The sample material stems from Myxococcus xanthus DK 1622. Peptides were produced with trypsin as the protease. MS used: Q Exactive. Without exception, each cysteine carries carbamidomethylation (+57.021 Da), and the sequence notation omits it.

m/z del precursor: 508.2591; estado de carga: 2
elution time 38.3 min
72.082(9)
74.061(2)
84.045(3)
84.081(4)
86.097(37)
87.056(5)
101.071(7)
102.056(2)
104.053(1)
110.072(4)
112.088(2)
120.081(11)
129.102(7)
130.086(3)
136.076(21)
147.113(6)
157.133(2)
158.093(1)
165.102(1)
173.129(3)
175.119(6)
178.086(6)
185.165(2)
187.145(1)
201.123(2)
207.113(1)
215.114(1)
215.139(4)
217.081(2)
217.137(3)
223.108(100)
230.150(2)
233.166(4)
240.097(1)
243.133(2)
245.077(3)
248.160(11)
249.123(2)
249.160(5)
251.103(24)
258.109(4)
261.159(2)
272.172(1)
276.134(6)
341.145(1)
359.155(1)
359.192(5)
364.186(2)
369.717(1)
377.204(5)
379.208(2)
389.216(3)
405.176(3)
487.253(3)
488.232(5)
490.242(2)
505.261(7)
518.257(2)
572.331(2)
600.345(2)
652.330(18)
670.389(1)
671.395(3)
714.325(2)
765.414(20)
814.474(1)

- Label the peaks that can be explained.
  y1 = 147.113, y2 = 248.160, y3 = 377.204, y4 = 505.261, y5 = 652.330, y6 = 765.414, b2 = 251.103, b3 = 364.186, y1-H2O = 129.102, y1-NH3 = 130.086, y2-H2O = 230.150, y3-H2O = 359.192, y4-H2O = 487.253, y4-NH3 = 488.232, a2 = 223.108, int LF-CO = 233.166, int QE-H2O = 240.097, int QE = 258.109, int LF = 261.159, int FQ = 276.134, int QET-H2O = 341.145, int QET = 359.155, int LFQ = 389.216, int FQE = 405.176, int LFQE = 518.257, imm(T) = 74.061, imm(E-H2O) = 84.045, imm(K-NH3) = 84.081, imm(L/I) = 86.097, imm(Q) = 101.071, imm(E) = 102.056, imm(F) = 120.081, imm(Y) = 136.076

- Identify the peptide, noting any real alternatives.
  1. SYLFQETK: confident

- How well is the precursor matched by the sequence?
  The expected m/z is 508.2584, making the error +1.4 ppm.

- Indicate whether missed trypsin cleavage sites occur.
  Count: 0.